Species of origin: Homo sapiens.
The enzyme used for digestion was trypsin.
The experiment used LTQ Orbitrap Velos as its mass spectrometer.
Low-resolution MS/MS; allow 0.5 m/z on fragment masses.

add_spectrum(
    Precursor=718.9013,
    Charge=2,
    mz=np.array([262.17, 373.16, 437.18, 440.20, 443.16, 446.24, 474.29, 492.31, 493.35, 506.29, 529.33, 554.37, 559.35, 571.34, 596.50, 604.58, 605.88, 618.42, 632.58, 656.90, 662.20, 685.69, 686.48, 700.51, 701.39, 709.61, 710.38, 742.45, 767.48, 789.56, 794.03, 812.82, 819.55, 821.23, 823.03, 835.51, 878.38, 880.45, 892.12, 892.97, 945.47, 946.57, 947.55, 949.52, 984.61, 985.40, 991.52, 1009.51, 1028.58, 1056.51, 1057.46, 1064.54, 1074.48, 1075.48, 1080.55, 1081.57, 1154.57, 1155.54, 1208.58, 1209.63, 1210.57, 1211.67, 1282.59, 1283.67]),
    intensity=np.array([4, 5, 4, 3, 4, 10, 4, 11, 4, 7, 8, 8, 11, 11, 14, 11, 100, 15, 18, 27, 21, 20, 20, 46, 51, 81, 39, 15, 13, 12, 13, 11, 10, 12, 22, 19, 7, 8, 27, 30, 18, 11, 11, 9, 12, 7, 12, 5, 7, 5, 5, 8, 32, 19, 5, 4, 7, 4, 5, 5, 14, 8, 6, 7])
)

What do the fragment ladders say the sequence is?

The neutral mass of the precursor (m/z 718.9013, 2+) is 1435.788 Da.

y-ion ladder, read starting at the C-terminus, from H2O plus a proton (19.018):
y ion 446.24: +427.22 = a gap (residues unknown)
y ion 559.35: +113.11 = L/I
y ion 945.47: +386.12 = a gap (residues unknown)
y ion 1074.48: +129.01 = E
y ion 1210.57: +136.09 = a gap (residues unknown)
Mass difference, last y ion to MH+: 226.23 = a gap consistent with E + P, or L/I + L/I

b series read N-terminus first; origin at a proton (1.007):
b ion 492.31: +491.30 = a gap (residues unknown)
b ion 878.38: +386.07 = a gap (residues unknown)
b ion 991.52: +113.14 = L/I
b ion 1154.57: +163.05 = Y
b ion 1282.59: +128.02 = K/Q
Delta mass, final b ion to full peptide (MH+ minus water): 136.19 = a gap (residues unknown)

Partial sequence: <226.23><136.09>E<386.07>LY(K/Q)<136.19>. Mass does not tell L from I, so L stands for either.

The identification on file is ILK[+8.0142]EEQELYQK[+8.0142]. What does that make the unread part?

226.23 Da is IL, whose residues add up to 226.168.
136.09 Da is K[+8.0142], whose residues add up to 136.109.
386.07 Da is EQE, whose residues add up to 386.144.
136.19 Da is K[+8.0142], whose residues add up to 136.109.
Peptide mass: 1435.789 Da (calculated).

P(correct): 0.99
Interpreted peaks: y3+ = 446.24; b4-H2O+ = 474.29; b4+ = 492.31; b4+ isotope = 493.35; y4+ = 559.35; y9++ = 605.88; prec-H2O++ = 709.61; b7+ = 878.38; y7+ = 945.47; y7+ isotope = 946.57; b8+ = 991.52; y8-H2O+ = 1056.51; y8-NH3+ = 1057.46; y8+ = 1074.48; y8+ isotope = 1075.48; b9+ = 1154.57; b9+ isotope = 1155.54; y9+ = 1210.57; y9+ isotope = 1211.67; b10+ = 1282.59